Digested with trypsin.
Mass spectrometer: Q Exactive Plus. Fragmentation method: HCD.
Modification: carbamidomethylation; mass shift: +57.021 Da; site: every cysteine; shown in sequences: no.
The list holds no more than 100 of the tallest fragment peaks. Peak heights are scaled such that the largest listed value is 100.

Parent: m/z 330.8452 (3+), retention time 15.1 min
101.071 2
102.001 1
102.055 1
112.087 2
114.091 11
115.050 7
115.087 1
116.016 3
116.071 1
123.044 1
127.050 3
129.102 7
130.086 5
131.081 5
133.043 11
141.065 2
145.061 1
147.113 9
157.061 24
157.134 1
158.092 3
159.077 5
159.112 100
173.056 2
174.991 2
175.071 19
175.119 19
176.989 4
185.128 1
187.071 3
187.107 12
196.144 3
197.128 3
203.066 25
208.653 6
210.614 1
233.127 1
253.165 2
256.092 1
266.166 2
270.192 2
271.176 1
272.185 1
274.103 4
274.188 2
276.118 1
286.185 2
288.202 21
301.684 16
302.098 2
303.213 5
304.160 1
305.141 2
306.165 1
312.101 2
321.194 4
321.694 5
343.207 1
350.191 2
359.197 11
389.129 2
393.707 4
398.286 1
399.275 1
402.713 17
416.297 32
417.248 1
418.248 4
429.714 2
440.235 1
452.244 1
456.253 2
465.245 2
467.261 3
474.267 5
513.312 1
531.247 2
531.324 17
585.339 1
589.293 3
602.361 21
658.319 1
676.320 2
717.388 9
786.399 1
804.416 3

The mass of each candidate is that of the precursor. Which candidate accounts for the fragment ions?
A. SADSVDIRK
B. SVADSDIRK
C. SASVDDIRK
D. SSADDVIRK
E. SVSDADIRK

The peptide is SVSDADIRK (E).

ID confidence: near certain, 99%
Peak assignments:
y(1) 147.113
y(2) 303.213
y(3) 416.297
y(3)^2 208.653
y(4) 531.324
y(4)^2 266.166
y(5) 602.361
y(5)^2 301.684
y(6) 717.388
y(6)^2 359.197
y(7) 804.416
y(7)^2 402.713
y(8)^2 452.244
b(2) 187.107
y(1)-H2O 129.102
y(1)-NH3 130.086
y(2)-NH3 286.185
y(3)-H2O 398.286
y(3)-NH3 399.275
y(4)-H2O 513.312
y(5)-NH3 585.339
y(6)-H2O^2 350.191
y(7)-H2O^2 393.707
a(2) 159.112
int(DA-CO) 159.077
int(SD-CO) 175.071
int(DA) 187.071
int(SD) 203.066
int(SDA-H2O) 256.092
int(IR) 270.192
int(SDA) 274.103
int(DAD) 302.098
int(SDAD) 389.129
int(ADIR) 456.253
R-NH3 immonium 112.087